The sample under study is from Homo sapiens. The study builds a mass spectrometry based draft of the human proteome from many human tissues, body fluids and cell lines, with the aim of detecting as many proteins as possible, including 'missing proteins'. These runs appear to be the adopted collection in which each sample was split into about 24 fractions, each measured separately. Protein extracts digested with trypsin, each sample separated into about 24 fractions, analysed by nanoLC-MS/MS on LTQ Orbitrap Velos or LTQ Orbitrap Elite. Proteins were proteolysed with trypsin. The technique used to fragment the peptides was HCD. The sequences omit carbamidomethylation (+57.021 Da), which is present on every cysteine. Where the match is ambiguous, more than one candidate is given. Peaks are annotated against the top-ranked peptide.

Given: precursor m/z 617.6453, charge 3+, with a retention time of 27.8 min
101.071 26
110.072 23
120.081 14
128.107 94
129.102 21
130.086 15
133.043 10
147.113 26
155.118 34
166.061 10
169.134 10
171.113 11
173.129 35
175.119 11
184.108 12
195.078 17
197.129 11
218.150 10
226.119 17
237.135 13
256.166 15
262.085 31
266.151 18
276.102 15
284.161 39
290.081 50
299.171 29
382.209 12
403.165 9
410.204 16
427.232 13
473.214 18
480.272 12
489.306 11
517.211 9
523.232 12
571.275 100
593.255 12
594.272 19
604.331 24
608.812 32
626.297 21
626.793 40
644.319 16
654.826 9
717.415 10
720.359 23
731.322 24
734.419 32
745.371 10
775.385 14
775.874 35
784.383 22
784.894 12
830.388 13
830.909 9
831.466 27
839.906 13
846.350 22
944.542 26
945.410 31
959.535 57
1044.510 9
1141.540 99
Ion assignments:
571.275  y10++
1141.540  y10+
128.107  a1+
626.793  y11-NH3++
284.161  b2+
775.874  y14-NH3++
262.085  TC internal
945.410  y8+
299.171  QGL internal
101.071  Imm-Q
731.322  y6+
720.359  y13++
110.072  Imm-H
846.350  y7+
784.383  y14++
626.297  y11-H2O++
594.272  y5+
473.214  y8++
266.151  b2-H2O+
226.119  QP internal
256.166  a2+
775.385  y14-H2O++
839.906  y15-NH3++
427.232  QQGL internal
830.388  b15-NH3++
523.232  y4+
197.129  PV internal
171.113  GL internal
175.119  y1+
169.134  PV-CO internal
133.043  Imm-C(cam)
1044.510  y9+
ID: [+42.0106]-LQQGLQPVVDHATCSR, 99%
Modifications: acetylation on the N-terminus
Formula: C77H127N25O26S
Error: +1.9 ppm
Backbone bonds with an ion: 10 of 15
Taxon: Homo sapiens
Order not fixed by the main ion series: L1-Q2, G4-Q6, T13-S15